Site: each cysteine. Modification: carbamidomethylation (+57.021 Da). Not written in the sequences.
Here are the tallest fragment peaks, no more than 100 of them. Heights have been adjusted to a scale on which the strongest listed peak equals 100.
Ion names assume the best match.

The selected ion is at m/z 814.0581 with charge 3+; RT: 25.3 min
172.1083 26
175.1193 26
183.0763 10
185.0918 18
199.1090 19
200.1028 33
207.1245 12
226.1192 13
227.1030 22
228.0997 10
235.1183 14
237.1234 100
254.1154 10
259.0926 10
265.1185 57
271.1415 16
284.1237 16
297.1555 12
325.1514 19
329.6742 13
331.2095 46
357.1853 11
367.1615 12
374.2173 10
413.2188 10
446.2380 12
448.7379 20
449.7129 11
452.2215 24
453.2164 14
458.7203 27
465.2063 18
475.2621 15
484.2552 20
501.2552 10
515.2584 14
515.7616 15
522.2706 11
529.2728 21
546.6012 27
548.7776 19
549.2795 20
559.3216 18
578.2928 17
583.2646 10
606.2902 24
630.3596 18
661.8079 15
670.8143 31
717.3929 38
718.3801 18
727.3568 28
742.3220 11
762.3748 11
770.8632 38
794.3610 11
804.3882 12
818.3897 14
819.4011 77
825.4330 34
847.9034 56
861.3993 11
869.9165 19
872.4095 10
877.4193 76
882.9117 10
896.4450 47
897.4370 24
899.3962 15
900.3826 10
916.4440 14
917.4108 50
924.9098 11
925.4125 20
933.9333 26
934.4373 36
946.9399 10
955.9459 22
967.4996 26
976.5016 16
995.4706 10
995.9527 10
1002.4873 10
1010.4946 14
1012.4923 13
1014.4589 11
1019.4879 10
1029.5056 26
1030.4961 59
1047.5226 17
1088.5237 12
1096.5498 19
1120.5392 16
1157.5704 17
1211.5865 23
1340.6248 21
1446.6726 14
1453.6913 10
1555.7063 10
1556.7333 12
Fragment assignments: 175.1193 y1, 237.1234 a2, 265.1185 b2, 331.2095 y2, 446.2380 y3, 515.2584 b10++, 515.7616 b10++ M+1, 559.3216 y4, 630.3596 y5, 717.3929 y6, 877.4193 y7, 946.9399 y18++, 976.5016 y8, 995.4706 y19++, 1029.5056 b10, 1030.4961 y20-NH3++, 1088.5237 y21++, 1120.5392 y10, 1157.5704 b12, 1446.6726 b15-H2O, 1555.7063 y15
Sequence: TYVSPTHVGSGAYGSVCSAIDK(fo)R
Conf.: 90%
Modifications: formylation on K22 | Molecular formula: C104H162N30O36S | Calculated mass: 2439.1489 Da | Precursor error: +1.5 ppm | Matched intensity: 29% | Bond coverage: 15 of 22 | Organism: Homo sapiens | Measured neutral mass: 2439.152 Da | Order not shown by the fragments: T1-Y2, V3-S4, T6-V8, G9-S10, G11-A12, G14-S15

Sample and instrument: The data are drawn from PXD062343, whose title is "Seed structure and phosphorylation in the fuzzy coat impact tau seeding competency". Source organism: Homo sapiens. Experimental condition: treatment: GSK3 beta + SAPK4 (MAPK13) + CK1 delta kinases. The digest was prepared with trypsin. Spectra from Orbitrap Exploris 480, fragmentation method HCD.